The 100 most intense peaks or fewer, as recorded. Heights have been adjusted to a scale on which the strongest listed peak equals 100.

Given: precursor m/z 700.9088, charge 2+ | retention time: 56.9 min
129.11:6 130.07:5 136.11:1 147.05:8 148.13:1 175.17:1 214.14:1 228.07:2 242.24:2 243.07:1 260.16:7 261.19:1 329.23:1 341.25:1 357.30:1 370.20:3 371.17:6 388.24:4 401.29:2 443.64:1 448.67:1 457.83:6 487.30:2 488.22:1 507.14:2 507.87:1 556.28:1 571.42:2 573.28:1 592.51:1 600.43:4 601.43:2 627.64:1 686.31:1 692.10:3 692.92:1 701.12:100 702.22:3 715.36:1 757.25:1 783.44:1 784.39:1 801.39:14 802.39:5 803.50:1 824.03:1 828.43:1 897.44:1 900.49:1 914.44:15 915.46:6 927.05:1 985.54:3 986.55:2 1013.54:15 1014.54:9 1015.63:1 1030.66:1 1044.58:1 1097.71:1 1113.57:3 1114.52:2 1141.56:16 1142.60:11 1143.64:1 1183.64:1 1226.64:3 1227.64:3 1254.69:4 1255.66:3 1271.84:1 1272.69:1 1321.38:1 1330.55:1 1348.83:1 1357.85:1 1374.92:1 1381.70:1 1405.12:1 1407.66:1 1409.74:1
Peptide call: VTRSEIDLVQIK
Probability: 0.99
Next best: none in contention
PTMs: none; Chemical formula: C61H109N17O20; Precursor error: -0.3 ppm; Share of listed intensity explained: 55%; Cleavages seen: 8 of 11; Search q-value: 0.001; Precursor neutral mass: 1399.803 Da; Order taken from the database: V1-R3, S4-E5
Annotated peaks:
129.11  y1-H2O
147.05  y1
242.24  y2-H2O
260.16  y2
329.23  a3
357.30  b3
370.20  y3-H2O
371.17  y3-NH3
388.24  y3
401.29  b7²⁺
457.83  b8²⁺
487.30  y4
488.22  y4 isotope
556.28  b5-NH3
571.42  b10²⁺
573.28  b5
600.43  y5
601.43  y5 isotope
686.31  b6
692.10  prec-H2O²⁺
715.36  y6
783.44  b7-H2O
801.39  b7
802.39  b7 isotope
828.43  y7
897.44  b8-NH3
914.44  b8
915.46  b8 isotope
985.54  a9
1013.54  b9
1014.54  b9 isotope
1044.58  y9
1113.57  a10
1141.56  b10
1142.60  b10 isotope
1183.64  y10-NH3
1226.64  a11
1254.69  b11
1255.66  b11 isotope

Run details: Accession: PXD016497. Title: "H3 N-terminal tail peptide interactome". The sample was sourced from Xenopus laevis. Experimental condition: material: egg extract; extract: biotinylated H3.3 N-terminal tail peptide pull-down, streptavidin beads. The proteins had been digested by trypsin. Instrument used: Orbitrap Fusion. Fragmentation used: HCD. Fragment tolerance: 0.5 m/z.